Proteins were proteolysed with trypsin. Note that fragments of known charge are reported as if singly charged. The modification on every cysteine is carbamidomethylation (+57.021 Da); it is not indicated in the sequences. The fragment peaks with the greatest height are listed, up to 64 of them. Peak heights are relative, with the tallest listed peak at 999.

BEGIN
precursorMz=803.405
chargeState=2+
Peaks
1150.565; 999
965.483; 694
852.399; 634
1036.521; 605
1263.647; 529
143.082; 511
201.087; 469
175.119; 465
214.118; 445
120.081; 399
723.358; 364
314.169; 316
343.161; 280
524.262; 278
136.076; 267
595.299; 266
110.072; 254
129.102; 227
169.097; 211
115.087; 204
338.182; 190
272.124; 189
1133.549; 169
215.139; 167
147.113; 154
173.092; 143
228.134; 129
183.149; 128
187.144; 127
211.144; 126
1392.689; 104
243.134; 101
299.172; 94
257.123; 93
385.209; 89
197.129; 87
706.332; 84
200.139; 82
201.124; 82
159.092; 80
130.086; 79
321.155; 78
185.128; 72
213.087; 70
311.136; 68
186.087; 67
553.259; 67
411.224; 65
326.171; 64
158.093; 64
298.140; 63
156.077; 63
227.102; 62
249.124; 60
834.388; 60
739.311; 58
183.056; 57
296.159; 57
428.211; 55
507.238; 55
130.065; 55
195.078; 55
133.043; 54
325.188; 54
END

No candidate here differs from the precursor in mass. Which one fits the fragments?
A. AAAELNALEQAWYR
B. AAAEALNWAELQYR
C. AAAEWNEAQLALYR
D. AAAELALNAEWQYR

A = AAAELNALEQAWYR. How many b and y ions does each candidate match? 14 for A, 8 for B, 7 for C and 9 for D.

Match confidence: very high
What each peak is: 115.087 (a2); 136.076 (imm. Y); 143.082 (b2); 158.093 (y1-NH3); 159.092 (imm. W); 173.092 (internal-AE-CO); 175.119 (y1); 185.128 (internal-AL); 186.087 (internal-NA); 200.139 (internal-LN-CO); 201.087 (internal-AE); 214.118 (b3); 215.139 (internal-EL-CO); 228.134 (internal-LN); 243.134 (internal-EL); 272.124 (internal-AAE); 296.159 (internal-AEL-H2O); 299.172 (internal-LNA); 314.169 (internal-AEL); 321.155 (y2-NH3); 338.182 (y2); 343.161 (b4); 385.209 (internal-AAEL); 428.211 (internal-AELN); 507.238 (y3-NH3); 524.262 (y3); 553.259 (b6-NH3); 595.299 (y4); 706.332 (y5-NH3); 723.358 (y5); 834.388 (y6-H2O); 852.399 (y6); 965.483 (y7); 1036.521 (y8); 1150.565 (y9); 1263.647 (y10); 1392.689 (y11)